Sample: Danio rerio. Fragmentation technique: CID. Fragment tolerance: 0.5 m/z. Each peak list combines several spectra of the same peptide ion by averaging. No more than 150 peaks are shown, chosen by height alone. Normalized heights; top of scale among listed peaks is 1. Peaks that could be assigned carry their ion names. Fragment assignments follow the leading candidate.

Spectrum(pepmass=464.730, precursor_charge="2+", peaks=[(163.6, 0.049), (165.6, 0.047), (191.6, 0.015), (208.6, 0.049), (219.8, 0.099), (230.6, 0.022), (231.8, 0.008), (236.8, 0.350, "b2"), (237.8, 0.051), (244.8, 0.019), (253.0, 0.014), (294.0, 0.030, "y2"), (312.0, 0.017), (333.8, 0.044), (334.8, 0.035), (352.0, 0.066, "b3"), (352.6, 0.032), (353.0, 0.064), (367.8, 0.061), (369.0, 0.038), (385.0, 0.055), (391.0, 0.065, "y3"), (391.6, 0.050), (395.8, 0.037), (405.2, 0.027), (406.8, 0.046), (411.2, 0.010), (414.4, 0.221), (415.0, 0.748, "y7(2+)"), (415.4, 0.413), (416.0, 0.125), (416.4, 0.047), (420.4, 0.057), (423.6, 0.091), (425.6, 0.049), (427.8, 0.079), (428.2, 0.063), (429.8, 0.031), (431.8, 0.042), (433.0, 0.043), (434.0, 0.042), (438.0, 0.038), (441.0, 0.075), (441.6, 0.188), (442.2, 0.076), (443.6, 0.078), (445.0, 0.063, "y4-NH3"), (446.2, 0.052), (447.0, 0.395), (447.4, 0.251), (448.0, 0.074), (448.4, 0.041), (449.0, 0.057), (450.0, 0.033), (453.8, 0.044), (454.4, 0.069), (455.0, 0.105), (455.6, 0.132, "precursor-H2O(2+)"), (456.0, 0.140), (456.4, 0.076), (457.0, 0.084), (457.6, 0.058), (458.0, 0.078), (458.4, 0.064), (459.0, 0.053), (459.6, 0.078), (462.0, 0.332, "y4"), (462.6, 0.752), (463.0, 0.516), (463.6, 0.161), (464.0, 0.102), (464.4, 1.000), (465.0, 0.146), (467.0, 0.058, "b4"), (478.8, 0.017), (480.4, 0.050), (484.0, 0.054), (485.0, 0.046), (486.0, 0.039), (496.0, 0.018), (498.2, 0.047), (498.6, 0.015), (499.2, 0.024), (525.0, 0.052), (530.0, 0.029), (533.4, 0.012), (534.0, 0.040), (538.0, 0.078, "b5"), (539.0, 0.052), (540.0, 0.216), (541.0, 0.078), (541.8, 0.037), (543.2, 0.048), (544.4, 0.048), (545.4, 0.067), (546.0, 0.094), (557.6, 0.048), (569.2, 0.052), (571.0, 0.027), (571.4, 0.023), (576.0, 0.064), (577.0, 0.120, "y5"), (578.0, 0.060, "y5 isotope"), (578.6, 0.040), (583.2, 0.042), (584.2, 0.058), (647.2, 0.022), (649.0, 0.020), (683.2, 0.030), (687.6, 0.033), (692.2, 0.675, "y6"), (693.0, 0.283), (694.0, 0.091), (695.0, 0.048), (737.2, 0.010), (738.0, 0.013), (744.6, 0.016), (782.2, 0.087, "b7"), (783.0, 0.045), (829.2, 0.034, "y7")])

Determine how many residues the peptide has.
It has 8 residues.

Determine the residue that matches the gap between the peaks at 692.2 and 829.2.
Taking the difference yields 137.0, in agreement with histidine (H), residue mass 137.1.

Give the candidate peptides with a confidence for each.
1) VHDDAPFK [almost certain]